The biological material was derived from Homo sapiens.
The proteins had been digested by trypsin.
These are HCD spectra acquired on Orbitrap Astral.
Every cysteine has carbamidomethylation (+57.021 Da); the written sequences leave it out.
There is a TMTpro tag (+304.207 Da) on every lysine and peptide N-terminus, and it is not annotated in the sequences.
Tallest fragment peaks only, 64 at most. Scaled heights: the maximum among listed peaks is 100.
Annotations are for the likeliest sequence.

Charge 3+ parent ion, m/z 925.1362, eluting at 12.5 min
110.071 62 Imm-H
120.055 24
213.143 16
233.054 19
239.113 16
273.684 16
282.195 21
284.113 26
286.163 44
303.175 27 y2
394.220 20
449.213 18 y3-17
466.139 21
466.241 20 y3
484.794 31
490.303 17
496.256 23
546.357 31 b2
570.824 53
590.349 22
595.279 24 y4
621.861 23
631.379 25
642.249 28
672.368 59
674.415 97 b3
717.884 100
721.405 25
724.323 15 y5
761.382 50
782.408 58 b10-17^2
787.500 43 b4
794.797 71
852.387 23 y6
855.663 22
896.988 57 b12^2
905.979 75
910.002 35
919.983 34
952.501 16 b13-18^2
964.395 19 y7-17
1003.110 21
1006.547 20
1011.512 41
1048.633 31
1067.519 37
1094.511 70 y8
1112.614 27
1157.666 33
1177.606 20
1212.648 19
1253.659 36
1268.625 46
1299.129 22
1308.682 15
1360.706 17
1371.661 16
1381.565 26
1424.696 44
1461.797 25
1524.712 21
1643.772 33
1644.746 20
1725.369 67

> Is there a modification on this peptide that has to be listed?
Yes. Mods: oxidation on M9.

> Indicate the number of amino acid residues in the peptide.
19 residues in total.

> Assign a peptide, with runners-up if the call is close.
  LQQLFNHTM[Oxidation]FVLEQEEYQR (confidence 99%)

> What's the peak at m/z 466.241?
You are looking at y3 at m/z 466.241, which corresponds to the last 3 residues (YQR), charge 1+.

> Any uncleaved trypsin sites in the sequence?
There are none.

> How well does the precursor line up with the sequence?
Using the theoretical m/z of 925.1361, one obtains an error of +0.1 ppm.